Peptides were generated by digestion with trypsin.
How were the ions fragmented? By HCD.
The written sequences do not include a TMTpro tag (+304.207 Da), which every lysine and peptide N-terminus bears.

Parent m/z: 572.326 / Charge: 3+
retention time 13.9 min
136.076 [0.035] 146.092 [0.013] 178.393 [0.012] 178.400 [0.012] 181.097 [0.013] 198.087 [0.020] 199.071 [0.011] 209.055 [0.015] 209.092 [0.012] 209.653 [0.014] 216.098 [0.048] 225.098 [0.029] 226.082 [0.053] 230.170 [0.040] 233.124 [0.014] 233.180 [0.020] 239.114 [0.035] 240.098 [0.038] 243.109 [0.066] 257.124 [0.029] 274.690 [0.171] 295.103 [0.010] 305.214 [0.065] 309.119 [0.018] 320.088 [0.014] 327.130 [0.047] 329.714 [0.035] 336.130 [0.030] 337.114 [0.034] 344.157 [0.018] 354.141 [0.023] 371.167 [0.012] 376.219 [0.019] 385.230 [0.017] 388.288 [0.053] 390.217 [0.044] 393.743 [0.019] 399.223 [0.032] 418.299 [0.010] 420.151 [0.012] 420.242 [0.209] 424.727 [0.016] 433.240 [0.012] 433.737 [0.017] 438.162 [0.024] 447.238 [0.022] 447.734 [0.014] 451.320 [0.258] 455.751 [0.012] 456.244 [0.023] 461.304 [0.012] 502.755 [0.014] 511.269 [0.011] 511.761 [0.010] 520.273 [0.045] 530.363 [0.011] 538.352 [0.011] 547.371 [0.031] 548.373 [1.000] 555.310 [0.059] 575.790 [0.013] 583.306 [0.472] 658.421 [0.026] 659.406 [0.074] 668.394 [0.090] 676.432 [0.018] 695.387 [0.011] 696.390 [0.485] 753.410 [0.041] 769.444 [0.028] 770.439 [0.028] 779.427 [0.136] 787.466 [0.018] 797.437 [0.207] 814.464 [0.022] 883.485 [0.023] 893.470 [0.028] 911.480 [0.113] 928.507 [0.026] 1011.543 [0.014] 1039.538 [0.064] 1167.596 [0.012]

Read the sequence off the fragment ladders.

For precursor m/z 572.326 and charge 3+: neutral mass 1713.956 Da.

y series (read from the C-terminus; start 19.018, water plus a proton):
y1 451.320: +432.302 = K(+304.21)
y2 548.373: +97.053 = P
y3 676.432: +128.059 = Q
End of the y ladder to MH+: 1038.53 = a gap of unknown composition

b series, N-terminal residue first, counted from a proton (1.007):
b1 420.242: +419.235 = D with the terminal +304.21
b2 583.306: +163.064 = Y
b3 696.390: +113.084 = L/I
b4 797.437: +101.047 = T
b5 911.480: +114.043 = N
b6 1039.538: +128.058 = Q
b7 1167.596: +128.058 = Q
Going from the last b ion to the whole peptide (MH+ minus water): 529.36 = a gap, perhaps K(+304.21) + P

DYLTNQQPK, calculated mass 1713.955 Da, is the peptide that was matched. These steps cannot tell L from I.

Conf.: 99%
What each peak is: 136.076 = immonium Y; 198.087 = int TN-H2O; 216.098 = int TN; 243.109 = int NQ; 257.124 = int QQ; 274.690 = y2 2+; 305.214 = tag ion; 344.157 = int TNQ; 371.167 = int NQQ; 420.242 = b1; 451.320 = y1; 530.363 = y2-H2O; 548.373 = y2; 555.310 = a2; 583.306 = b2; 658.421 = y3-H2O; 659.406 = y3-NH3; 668.394 = a3; 676.432 = y3; 696.390 = b3; 769.444 = a4; 779.427 = b4-H2O; 787.466 = y4-NH3; 797.437 = b4; 883.485 = a5; 893.470 = b5-H2O; 911.480 = b5; 1011.543 = a6; 1039.538 = b6; 1167.596 = b7